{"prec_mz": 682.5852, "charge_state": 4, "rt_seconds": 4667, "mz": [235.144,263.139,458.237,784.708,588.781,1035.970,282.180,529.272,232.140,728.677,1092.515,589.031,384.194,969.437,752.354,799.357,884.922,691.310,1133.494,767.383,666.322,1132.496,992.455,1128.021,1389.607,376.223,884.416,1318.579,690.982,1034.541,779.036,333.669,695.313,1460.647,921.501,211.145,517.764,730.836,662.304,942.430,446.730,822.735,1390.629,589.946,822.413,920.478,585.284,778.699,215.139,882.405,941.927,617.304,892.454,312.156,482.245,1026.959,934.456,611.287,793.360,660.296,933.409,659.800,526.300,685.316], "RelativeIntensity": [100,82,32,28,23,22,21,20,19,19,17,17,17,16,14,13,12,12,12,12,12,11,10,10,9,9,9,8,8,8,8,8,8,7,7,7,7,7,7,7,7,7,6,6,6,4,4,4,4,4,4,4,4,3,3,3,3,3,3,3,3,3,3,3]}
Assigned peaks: y2 +GR = 232.140, y4 +PE = 458.237, y5 +A = 529.272, y6 +H = 666.322, y6^2+ = 333.669, y7 +T = 767.383, y7^2+ = 384.194, y8 +D = 882.405, y9 +S = 969.437, y10 +Y = 1132.496, y11 +W = 1318.579, y11^2+ = 659.800, y12 +A = 1389.607, y12^2+ = 695.313, y13 +A = 1460.647, y13^2+ = 730.836, y14^2+ +H = 799.357, y16^2+ +GL = 884.416, y16^3+ = 589.946, y17^2+ +D = 941.927, y18^2+ +T = 992.455, y19^2+ +S = 1035.970, y19^3+ = 690.982, y20^2+ +L = 1092.515, y20^3+ = 728.677, y21^2+ +A = 1128.021, y21^3+ = 752.354, y22^3+ +P = 784.708, y22^4+ = 588.781, y23^3+ +L = 822.413, b2 +YV = 263.139, b3 +L = 376.223, y17-17^2+ = 933.409, y19-18^2+ = 1026.959, b5-18 = 526.300, a2 = 235.144, LP internal = 211.145, LPA internal = 282.180, PALSTD internal = 585.284, y22^4+ M+1 = 589.031, y11^2+ M+1 = 660.296, y16^2+ M+1 = 884.922, y17^2+ M+1 = 942.430, y10 M+1 = 1133.494
Best hit: YVLPALSTDGLHAAWYSDTHAPEGR - confident
Calculated monoisotopic mass: 2726.3089 Da | Intensity explained: 86% | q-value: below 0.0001 | From protein: PPC domain-containing protein (Pden_4821, A1BBI8) | Species: Paracoccus denitrificans | Neutral mass: 2726.312 Da

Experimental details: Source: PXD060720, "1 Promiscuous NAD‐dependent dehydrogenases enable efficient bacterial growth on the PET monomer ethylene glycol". The biological material was derived from Paracoccus denitrificans SD1. Sample conditions: material: cells. Peptides were produced with trypsin as the protease. Tandem mass spectra were obtained on Orbitrap Exploris 480 by means of HCD fragmentation.